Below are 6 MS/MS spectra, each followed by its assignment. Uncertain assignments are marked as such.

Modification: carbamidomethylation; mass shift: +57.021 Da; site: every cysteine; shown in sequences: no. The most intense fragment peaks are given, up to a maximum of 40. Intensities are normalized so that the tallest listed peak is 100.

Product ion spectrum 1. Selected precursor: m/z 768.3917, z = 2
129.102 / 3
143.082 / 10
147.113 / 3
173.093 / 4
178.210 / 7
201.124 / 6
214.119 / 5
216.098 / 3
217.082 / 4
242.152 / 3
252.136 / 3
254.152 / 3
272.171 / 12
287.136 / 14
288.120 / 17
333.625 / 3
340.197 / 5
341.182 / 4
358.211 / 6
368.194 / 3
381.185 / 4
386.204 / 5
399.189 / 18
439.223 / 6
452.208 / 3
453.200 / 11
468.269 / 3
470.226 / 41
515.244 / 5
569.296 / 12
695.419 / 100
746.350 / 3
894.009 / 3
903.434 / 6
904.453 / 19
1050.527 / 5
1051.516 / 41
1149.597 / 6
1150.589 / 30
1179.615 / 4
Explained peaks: none made
Proposed sequence: unassigned

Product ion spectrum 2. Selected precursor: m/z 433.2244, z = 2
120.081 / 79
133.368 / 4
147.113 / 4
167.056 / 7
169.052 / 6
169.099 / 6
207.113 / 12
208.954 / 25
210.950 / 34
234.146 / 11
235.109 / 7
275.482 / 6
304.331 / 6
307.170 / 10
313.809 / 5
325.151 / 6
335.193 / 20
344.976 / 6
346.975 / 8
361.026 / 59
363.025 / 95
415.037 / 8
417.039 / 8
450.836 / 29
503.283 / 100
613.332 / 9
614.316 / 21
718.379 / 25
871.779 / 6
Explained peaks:
- y5, 503.283
- imm(F), 120.081
- y7, 718.379
- y6-NH3, 614.316
- y3, 335.193
- a2, 207.113
- y2, 234.146
- y6-H2O++, 307.170
- y6-H2O, 613.332
- b2, 235.109
- internal PA, 169.099
- y1, 147.113
Proposed sequence: FSQPATSK
Confidence: fairly high
Modified residues: none; Theoretical neutral mass: 864.4341 Da

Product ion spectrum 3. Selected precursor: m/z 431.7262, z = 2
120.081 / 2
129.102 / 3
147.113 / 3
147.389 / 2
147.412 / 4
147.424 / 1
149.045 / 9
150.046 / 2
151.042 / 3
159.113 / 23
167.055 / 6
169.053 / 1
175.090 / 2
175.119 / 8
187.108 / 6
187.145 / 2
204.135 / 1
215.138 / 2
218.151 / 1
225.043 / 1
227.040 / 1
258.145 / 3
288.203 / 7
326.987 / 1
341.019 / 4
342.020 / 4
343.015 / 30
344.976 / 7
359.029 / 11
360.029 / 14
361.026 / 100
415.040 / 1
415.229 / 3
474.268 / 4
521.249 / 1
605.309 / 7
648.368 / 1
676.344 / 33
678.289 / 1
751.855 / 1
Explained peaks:
- y6, 676.344
- a2, 159.113
- y1, 175.119
- y5, 605.309
- b2, 187.108
- y4, 474.268
- b3, 258.145
Proposed sequence: SVAMEAVR
Confidence: low

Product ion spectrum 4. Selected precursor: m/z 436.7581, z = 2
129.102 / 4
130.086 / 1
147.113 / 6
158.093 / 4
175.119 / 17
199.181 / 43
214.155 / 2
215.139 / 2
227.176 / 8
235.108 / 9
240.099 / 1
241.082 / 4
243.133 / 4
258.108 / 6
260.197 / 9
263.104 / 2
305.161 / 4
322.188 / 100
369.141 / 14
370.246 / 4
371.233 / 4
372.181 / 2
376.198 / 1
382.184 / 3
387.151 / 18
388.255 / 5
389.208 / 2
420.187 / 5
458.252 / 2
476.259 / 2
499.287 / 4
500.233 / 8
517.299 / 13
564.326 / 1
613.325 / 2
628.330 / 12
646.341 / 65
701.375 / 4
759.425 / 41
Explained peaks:
- y5, 646.341
- a2, 199.181
- y6, 759.425
- internal EEQ, 387.151
- internal EEQ-H2O, 369.141
- y4, 517.299
- y5-H2O, 628.330
- y2, 260.197
- b2, 227.176
- internal LEEQ, 500.233
- y1, 147.113
- internal EQ, 258.108
- y3, 388.255
- y3-NH3, 371.233
- internal LE, 243.133
- y3-H2O, 370.246
- y4-H2O, 499.287
- y1-H2O, 129.102
- b5, 613.325
- internal LE-CO, 215.139
- y1-NH3, 130.086
- internal EQ-H2O, 240.099
Proposed sequence: LLEEQIK
Confidence: medium
Other possibilities: ILEEQLK - very low
I/L variants: identical fragment masses.

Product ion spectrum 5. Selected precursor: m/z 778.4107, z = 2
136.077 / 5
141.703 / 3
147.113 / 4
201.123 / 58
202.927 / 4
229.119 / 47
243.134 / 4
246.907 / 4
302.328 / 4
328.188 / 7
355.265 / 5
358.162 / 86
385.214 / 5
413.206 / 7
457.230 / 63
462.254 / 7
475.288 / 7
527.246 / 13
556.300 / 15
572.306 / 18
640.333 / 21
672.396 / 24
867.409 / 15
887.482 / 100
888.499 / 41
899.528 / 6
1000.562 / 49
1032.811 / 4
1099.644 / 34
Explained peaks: none made
Proposed sequence: unidentified

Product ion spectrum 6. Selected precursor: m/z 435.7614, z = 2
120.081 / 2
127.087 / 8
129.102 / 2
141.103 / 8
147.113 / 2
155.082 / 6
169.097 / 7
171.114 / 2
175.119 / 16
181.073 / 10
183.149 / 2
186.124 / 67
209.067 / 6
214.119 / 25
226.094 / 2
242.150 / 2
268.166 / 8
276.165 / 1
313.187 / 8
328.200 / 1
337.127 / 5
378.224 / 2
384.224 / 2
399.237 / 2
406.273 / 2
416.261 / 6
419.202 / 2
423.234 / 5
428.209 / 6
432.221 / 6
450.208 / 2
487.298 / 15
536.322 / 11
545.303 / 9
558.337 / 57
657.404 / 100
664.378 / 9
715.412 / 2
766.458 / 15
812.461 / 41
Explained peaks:
- y7, 657.404
- a2, 186.124
- y6, 558.337
- b2, 214.119
- y1, 175.119
- y5, 487.298
- b3, 313.187
- y4, 416.261
- y4-NH3, 399.237
- internal VAA, 242.150
- internal VA, 171.114
- b4, 384.224
- y3-NH3, 328.200
Proposed sequence: NVVAAAGLR
Confidence: fairly high
Modified residues: none; Theoretical neutral mass: 869.5083 Da; Protein: Pyridoxal-dependent decarboxylase domain-containing protein 1 (LOC113494790, A0A7E5VL92); Position in protein: 398-406; Taxon: Trichoplusia ni

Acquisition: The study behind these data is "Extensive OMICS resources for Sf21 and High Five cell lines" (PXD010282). The study's record names Spodoptera frugiperda and Trichoplusia ni. Digestion enzyme: trypsin. Where isotope peaks gave a fragment's charge, it was converted to its singly charged m/z.